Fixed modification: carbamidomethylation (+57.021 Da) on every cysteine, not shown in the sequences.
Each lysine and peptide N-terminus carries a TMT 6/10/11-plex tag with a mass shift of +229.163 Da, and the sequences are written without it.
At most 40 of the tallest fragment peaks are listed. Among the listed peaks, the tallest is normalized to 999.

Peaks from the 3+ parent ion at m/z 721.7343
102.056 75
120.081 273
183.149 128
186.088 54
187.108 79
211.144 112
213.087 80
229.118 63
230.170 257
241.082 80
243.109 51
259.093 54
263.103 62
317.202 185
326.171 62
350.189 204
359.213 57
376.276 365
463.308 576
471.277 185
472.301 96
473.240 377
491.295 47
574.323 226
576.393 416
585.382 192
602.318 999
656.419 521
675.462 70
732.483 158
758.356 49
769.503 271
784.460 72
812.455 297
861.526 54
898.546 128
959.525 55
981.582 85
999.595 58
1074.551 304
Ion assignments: 376.276 [y1] | 463.308 [y2] | 576.393 [y3] | 675.462 [y4] | 732.483 [y5] | 861.526 [y6] | 317.202 [b1] | 471.277 [b3] | 602.318 [b4] | 812.455 [b6] | 959.525 [b7] | 1074.551 [b8] | 574.323 [a4] | 784.460 [a6] | 183.149 [internal PL-CO] | 211.144 [internal PL] | 229.118 [internal VE] | 241.082 [internal EE-H2O] | 259.093 [internal EE] | 263.103 [internal FD] | 473.240 [internal PLFD] | 102.056 [E immonium] | 120.081 [F immonium] | 230.170 [whole tag]
Best hit: SPGMPLFDVEEGVLSK, 99%
Monoisotopic mass: 2162.1699 Da | Precursor error: +5.2 ppm | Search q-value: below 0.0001 | From protein: Cardiomyopathy-associated protein 5 (Cmya5, Q70KF4) | Measured neutral mass: 2162.181 Da | Order taken from the database: P2-G3, P5-L6, V9-E10

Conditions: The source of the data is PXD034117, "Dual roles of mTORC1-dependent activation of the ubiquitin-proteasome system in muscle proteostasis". Organism of origin: Mus musculus. Recorded for this sample: material: skeletal muscle. Cleaved with trypsin. Note that the instrument was Q Exactive HF.